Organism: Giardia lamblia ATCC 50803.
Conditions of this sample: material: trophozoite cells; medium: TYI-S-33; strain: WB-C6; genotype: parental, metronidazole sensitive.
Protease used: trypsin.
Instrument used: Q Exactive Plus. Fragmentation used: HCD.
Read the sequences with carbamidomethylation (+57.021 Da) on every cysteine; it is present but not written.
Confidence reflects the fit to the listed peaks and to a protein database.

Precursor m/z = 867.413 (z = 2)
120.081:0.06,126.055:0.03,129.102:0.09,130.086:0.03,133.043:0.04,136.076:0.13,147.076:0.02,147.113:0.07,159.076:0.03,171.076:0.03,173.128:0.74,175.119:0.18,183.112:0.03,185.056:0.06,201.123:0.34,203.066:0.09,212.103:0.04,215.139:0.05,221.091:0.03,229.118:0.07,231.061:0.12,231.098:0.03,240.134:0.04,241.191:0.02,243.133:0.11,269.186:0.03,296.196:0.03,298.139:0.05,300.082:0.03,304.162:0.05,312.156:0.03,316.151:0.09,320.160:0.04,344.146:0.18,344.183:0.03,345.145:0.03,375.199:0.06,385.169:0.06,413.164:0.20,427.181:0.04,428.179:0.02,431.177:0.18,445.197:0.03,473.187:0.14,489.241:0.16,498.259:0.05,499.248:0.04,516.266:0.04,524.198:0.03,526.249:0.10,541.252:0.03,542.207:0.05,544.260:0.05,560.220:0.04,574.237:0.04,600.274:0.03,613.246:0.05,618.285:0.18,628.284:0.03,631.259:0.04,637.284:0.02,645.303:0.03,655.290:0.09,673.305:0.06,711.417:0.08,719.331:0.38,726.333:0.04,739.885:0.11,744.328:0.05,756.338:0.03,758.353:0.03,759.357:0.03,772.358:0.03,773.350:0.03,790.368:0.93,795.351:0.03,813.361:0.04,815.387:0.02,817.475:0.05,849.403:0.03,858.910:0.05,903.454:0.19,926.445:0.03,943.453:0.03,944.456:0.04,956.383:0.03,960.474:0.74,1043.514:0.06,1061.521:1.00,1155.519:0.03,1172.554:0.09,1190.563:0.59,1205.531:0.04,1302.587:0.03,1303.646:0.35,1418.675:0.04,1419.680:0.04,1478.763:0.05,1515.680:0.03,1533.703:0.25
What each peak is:
175.119 → y1
304.162 → y2
375.199 → y3
489.241 → y4
618.285 → y5
719.331 → y6
790.368 → y7
903.454 → y8
960.474 → y9
1061.521 → y10
1190.563 → y11
1303.646 → y12
1418.675 → y13
1533.703 → y14
201.123 → b2
316.151 → b3
431.177 → b4
544.260 → b5
673.305 → b6
944.456 → b9
600.274 → y5-H2O
772.358 → y7-H2O
943.453 → y9-NH3
1043.514 → y10-H2O
1172.554 → y11-H2O
1515.680 → y14-H2O
758.353 → y14-H2O 2+
815.387 → y15-NH3 2+
183.112 → b2-H2O
298.139 → b3-H2O
413.164 → b4-H2O
526.249 → b5-H2O
655.290 → b6-H2O
756.338 → b7-H2O
813.361 → b8-H2O
926.445 → b9-H2O
173.128 → a2
516.266 → a5
159.076 → int. TG
203.066 → int. DD-CO
215.139 → int. LE-CO
229.118 → int. LD
231.061 → int. DD
231.098 → int. ET
243.133 → int. LE
344.146 → int. LDD
344.183 → int. LET
473.187 → int. DDLE
1419.680 → y13 isotope
Best hit: SLDDLETGIATENAER
Chance of being right: 0.99
Modified residues: none
Chemical formula: C70H116N20O31
Calculated monoisotopic mass: 1732.8115 Da
Cleavages seen: 14 of 15
Species: Giardia intestinalis
Neutral mass: 1732.811 Da
Order not fixed by the main ion series: S1-L2